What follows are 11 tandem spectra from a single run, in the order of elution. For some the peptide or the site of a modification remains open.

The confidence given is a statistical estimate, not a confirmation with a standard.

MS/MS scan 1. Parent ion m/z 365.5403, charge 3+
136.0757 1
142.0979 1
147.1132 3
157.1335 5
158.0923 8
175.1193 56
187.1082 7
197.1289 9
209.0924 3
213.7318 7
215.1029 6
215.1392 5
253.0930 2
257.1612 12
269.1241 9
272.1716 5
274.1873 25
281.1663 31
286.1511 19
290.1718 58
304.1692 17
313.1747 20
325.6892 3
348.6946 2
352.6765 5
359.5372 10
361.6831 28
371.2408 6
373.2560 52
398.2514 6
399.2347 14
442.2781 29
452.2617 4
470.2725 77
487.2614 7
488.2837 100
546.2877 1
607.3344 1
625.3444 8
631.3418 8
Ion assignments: no ion series assigned
Best match: unidentified

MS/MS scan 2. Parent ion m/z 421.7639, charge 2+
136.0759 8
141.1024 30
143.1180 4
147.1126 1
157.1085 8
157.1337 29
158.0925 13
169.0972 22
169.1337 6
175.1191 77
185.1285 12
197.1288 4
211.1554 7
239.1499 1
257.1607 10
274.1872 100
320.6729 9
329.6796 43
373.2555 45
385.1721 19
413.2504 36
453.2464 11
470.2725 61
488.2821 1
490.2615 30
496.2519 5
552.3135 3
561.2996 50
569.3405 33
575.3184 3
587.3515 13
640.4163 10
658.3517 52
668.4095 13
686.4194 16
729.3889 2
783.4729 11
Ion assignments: 157.1085 y1-H2O | 158.0925 y1-NH3 | 175.1191 y1 | 239.1499 b2-NH3 | 257.1607 y2-NH3 | 274.1872 y2 | 373.2555 y3 | 413.2504 p-NH3^2 | 453.2464 b4-NH3 | 470.2725 b4 | 488.2821 y4 | 552.3135 b5-NH3 | 569.3405 b5 | 587.3515 y5 | 640.4163 a6 | 668.4095 b6 | 686.4194 y6
Best match: RVVDVVR - 0.99

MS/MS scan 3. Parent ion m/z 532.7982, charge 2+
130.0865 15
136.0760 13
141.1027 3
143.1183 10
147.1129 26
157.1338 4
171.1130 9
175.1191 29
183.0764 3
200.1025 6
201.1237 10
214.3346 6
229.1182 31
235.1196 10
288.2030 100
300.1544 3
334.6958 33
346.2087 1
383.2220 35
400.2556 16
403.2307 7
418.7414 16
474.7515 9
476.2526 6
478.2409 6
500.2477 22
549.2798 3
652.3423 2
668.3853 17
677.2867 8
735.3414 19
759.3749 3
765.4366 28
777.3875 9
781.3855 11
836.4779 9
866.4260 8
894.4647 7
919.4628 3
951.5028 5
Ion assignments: 175.1191 y1 | 201.1237 a2 | 229.1182 b2 | 235.1196 int PH | 288.2030 y2 | 300.1544 b3 | 334.6958 y5^2 | 383.2220 y6^2 | 403.2307 y3 | 418.7414 y7^2 | 476.2526 y8^2 | 478.2409 int PHKD | 668.3853 y5 | 759.3749 b7-H2O | 765.4366 y6 | 777.3875 b7 | 836.4779 y7 | 951.5028 y8
Best match: LDAPHKDLR - 0.99

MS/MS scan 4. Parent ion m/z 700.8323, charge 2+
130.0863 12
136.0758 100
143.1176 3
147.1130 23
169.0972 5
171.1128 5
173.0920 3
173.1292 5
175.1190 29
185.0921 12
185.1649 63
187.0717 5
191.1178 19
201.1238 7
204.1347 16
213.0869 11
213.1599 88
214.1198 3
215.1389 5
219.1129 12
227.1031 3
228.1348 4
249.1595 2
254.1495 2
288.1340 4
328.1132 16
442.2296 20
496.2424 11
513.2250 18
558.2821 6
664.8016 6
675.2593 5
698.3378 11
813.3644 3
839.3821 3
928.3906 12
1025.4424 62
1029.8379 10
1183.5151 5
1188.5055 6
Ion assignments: 130.0863 y1-NH3 | 136.0758 Imm-Y | 147.1130 y1 | 185.0921 int PN[+0.9840]-CO | 185.1649 a2 | 187.0717 int EG | 204.1347 y2 | 213.0869 int PN[+0.9840] | 213.1599 b2 | 328.1132 int PN[+0.9840]D | 496.2424 y4 | 513.2250 y9^2 | 698.3378 y6 | 813.3644 y7 | 928.3906 y8 | 1025.4424 y9 | 1188.5055 y10
Best match: VLYPN[+0.9840]DTTYEGK - 0.99

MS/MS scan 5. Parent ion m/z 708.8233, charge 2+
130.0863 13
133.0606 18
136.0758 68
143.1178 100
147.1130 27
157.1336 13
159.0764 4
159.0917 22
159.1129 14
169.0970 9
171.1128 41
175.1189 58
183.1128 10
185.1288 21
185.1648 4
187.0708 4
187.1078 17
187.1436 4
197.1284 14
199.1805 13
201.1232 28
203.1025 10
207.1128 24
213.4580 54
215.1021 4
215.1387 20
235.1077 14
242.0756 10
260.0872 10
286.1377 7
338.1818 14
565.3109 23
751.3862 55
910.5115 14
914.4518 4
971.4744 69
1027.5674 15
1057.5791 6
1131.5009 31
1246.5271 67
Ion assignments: no ion series assigned
Best match: unassigned

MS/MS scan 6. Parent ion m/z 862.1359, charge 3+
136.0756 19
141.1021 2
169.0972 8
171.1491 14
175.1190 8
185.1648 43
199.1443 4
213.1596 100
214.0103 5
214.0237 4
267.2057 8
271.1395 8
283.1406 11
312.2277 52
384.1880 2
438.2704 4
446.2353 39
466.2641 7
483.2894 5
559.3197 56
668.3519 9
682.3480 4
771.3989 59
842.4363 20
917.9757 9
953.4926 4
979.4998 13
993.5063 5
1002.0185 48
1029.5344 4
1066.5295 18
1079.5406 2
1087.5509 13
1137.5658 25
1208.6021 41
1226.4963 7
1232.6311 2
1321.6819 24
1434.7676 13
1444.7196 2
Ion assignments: 141.1021 int PA-CO | 169.0972 int PA | 171.1491 int VV-CO | 175.1190 y1 | 185.1648 a2 | 199.1443 int VV | 213.1596 b2 | 271.1395 int VGN | 283.1406 int NPA | 312.2277 b3 | 384.1880 int PANT | 446.2353 y4 | 559.3197 y5 | 771.3989 y7 | 842.4363 y8 | 917.9757 y18^2 | 953.4926 y19^2 | 979.4998 y9 | 993.5063 y20-NH3^2 | 1002.0185 y20^2 | 1066.5295 y10 | 1087.5509 y22^2 | 1137.5658 y11 | 1208.6021 y12 | 1321.6819 y13 | 1434.7676 y14
Best match: VLVVGNPANTNALIAASHAPDIP[+15.9949]ASR - 0.70

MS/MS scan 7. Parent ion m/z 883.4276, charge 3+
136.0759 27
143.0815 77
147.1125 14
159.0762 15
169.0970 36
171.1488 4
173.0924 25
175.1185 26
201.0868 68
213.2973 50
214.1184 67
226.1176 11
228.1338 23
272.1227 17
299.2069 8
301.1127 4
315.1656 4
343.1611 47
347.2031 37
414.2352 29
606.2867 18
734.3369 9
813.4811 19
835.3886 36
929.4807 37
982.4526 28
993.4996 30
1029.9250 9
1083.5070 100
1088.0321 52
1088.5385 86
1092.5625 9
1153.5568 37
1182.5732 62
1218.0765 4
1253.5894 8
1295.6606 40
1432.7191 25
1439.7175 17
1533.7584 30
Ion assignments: 136.0759 Imm-Y | 143.0815 b2 | 173.0924 int AT | 175.1185 y1 | 201.0868 int AE | 214.1184 b3 | 272.1227 int AAE | 315.1656 a4 | 343.1611 b4 | 347.2031 y3 | 606.2867 y6 | 734.3369 y7 | 835.3886 y8 | 982.4526 y9 | 1083.5070 y10 | 1182.5732 y11 | 1295.6606 y12
Best match: AAAEMGEQLDATYLVTFTQSGDTAR isolated at M+2 - 0.90

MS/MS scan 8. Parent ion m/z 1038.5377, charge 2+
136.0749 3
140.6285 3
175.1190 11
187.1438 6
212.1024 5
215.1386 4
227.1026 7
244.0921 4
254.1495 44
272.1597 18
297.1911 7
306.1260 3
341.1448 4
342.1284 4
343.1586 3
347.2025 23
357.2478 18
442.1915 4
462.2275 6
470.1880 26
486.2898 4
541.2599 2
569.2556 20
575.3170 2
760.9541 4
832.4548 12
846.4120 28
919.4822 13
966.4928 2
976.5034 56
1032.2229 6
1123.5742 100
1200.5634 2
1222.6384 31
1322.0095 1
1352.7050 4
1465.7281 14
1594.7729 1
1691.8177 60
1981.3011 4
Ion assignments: 175.1190 y1 | 187.1438 a2 | 215.1386 b2 | 227.1026 int PE | 244.0921 int N[+0.9840]Q | 254.1495 b3-H2O | 272.1597 b3 | 342.1284 int PEN[+0.9840] | 343.1586 int N[+0.9840]QV | 347.2025 y3 | 462.2275 y4 | 470.1880 int PEN[+0.9840]Q | 569.2556 int PEN[+0.9840]QV | 575.3170 y5 | 832.4548 y8 | 846.4120 y16^2 | 919.4822 y9 | 976.5034 y10 | 1123.5742 y11 | 1222.6384 y12 | 1465.7281 y14 | 1594.7729 y15 | 1691.8177 y16
Best match: ITGLPEN[+0.9840]QVFGSGTVLDTAR - 0.55; ITGLPENQ[+0.9840]VFGSGTVLDTAR - 0.40
The doubt is over which residue is modified.

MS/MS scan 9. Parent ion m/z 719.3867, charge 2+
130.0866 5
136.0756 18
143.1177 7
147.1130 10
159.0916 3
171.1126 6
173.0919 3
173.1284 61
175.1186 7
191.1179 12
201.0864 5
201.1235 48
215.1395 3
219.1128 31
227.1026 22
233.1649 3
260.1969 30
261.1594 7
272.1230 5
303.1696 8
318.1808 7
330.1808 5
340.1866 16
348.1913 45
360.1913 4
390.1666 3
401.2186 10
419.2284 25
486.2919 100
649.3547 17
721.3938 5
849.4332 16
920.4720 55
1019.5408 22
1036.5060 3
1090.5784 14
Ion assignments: no ion series assigned
Best match: not identified

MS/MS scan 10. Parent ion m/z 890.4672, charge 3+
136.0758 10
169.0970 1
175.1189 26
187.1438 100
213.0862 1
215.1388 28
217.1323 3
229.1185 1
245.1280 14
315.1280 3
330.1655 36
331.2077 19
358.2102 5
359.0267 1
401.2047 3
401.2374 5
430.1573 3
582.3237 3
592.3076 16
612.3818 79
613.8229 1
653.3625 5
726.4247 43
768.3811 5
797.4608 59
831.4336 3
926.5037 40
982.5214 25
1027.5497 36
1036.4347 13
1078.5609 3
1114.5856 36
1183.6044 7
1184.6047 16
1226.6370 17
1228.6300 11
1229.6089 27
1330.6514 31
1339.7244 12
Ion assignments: no ion series assigned
Best match: not identified

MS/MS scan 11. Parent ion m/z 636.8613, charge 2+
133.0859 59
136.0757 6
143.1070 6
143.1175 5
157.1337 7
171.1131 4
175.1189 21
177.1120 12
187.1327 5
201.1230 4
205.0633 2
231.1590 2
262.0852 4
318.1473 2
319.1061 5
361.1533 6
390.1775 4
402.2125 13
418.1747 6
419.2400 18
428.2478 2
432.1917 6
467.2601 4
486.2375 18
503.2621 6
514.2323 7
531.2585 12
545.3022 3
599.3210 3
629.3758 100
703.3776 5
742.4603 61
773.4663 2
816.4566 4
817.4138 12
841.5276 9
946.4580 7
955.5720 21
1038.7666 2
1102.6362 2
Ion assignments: no ion series assigned
Best match: no confident match

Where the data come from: Protease for the digest: trypsin. Which instrument? Q Exactive.